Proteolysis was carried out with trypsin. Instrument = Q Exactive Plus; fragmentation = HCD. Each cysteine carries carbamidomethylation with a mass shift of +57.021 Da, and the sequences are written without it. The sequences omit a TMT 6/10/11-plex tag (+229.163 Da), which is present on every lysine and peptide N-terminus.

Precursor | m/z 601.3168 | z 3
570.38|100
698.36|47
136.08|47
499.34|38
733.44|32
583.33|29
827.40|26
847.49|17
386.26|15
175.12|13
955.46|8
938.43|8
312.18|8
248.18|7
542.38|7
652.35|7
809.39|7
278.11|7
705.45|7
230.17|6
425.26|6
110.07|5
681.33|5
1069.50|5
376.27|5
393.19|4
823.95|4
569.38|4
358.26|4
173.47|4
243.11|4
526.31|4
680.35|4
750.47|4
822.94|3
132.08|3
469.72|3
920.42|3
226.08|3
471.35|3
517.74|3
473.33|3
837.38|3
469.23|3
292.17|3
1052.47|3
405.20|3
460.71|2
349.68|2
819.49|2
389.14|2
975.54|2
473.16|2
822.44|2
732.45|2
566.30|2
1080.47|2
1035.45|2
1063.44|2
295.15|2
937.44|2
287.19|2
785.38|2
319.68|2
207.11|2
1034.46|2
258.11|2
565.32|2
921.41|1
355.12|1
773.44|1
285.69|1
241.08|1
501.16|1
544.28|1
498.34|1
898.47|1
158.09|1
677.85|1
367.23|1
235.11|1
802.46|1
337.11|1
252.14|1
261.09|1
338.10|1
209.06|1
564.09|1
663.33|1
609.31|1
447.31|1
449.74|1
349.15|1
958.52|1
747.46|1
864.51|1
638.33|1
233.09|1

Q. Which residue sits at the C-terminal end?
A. R = arginine.

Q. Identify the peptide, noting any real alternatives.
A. GVLAYNQEDGTLHR, 99%

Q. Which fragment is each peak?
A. 175.12: y1 | 312.18: y2 | 425.26: y3 | 526.31: y4 | 583.33: y5 | 292.17: y5(2+) | 698.36: y6 | 349.68: y6(2+) | 827.40: y7 | 955.46: y8 | 1069.50: y9 | 287.19: b1 | 386.26: b2 | 499.34: b3 | 570.38: b4 | 733.44: b5 | 847.49: b6 | 975.54: b7 | 158.09: y1-NH3 | 295.15: y2-NH3 | 565.32: y5-H2O | 566.30: y5-NH3 | 680.35: y6-H2O | 681.33: y6-NH3 | 809.39: y7-H2O | 405.20: y7-H2O(2+) | 937.44: y8-H2O | 938.43: y8-NH3 | 469.23: y8-H2O(2+) | 469.72: y8-NH3(2+) | 1052.47: y9-NH3 | 958.52: b7-NH3 | 358.26: a2 | 471.35: a3 | 542.38: a4 | 705.45: a5 | 819.49: a6 | 207.11: internal-AY-CO | 235.11: internal-AY | 243.11: internal-NQ | 258.11: internal-QE | 278.11: internal-YN | 349.15: internal-AYN | 110.07: imm(H) | 136.08: imm(Y) | 230.17: tag ion

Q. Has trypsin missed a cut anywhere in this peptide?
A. The peptide contains none.